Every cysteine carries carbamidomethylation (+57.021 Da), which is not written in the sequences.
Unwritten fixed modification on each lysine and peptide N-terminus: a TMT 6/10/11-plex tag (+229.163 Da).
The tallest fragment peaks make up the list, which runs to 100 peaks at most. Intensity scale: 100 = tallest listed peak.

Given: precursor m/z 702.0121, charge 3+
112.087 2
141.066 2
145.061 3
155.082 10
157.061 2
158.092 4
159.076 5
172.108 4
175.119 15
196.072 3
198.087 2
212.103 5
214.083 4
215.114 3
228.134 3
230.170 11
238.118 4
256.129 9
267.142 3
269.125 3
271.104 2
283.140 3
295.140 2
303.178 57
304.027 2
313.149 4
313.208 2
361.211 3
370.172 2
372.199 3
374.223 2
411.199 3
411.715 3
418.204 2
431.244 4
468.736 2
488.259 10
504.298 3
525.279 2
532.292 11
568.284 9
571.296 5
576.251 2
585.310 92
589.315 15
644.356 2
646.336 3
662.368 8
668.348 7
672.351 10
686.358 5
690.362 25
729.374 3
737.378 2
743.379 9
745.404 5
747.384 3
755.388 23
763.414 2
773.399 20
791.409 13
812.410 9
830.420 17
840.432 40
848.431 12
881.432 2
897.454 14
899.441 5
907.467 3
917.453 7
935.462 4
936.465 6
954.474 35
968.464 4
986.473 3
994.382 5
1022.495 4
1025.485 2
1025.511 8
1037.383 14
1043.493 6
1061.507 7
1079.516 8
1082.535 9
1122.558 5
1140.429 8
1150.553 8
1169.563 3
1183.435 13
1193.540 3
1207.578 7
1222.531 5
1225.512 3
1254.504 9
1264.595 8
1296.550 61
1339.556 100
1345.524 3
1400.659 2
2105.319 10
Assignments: y1 +R at 175.119; y2 +Q at 303.178; y5 +GGA at 488.259; y6 +P at 585.310; y7 +T at 686.358; y8 +G at 743.379; y9 +P at 840.432; y10 +G at 897.454; y11 +G at 954.474; y12 +A at 1025.511; y13 +G at 1082.535; y14 +S at 1169.563; b2 +GS at 374.223; b3 +G at 431.244; b4 +T at 532.292; b5 +G at 589.315; b6 +T at 690.362; b7 +T at 791.409; b8 +G at 848.431; b9 +S at 935.462; b10 +S at 1022.495; b11 +G at 1079.516; b12 +A at 1150.553; b13 +G at 1207.578; b14 +G at 1264.595; y1-NH3 at 158.092; y6-NH3 at 568.284; y7-H2O at 668.348; y9-H2O++ at 411.715; y11-H2O at 936.465; y11-H2O++ at 468.736; b6-H2O at 672.351; b7-H2O at 773.399; b8-H2O at 830.420; b9-H2O at 917.453; b11-H2O at 1061.507; b16-H2O at 1400.659; a4 at 504.298; a6 at 662.368; a7 at 763.414; a9 at 907.467; a12 at 1122.558; internal GT-H2O at 141.066; internal SG at 145.061; internal GP at 155.082; internal GT at 159.076; internal GGP at 212.103; internal PGT-H2O at 238.118; internal PGT at 256.129; internal GGPG at 269.125; internal AGGP at 283.140; internal GPGT at 313.149; internal PGGAQ at 411.199; R-NH3 immonium at 112.087; intact tag at 230.170
Call: GSGTGTTGSSGAGGPGTPGGAQR (confident)
PTMs: only the fixed ones | Intensity explained: 62% | Source protein: Ras-interacting protein 1 (RASIP1, Q5U651) | Organism: Homo sapiens

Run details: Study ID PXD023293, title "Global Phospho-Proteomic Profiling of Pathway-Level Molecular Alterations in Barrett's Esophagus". organism=Homo sapiens. Sample conditions: material: esophageal biopsy; multiplexed: Barrett's esophagus, paired adjacent normal and non-Barrett's control biopsies. The proteins had been digested by trypsin. The data come from Q Exactive HF-X. Fragments with a clear isotope pattern were recalculated as singly charged ions.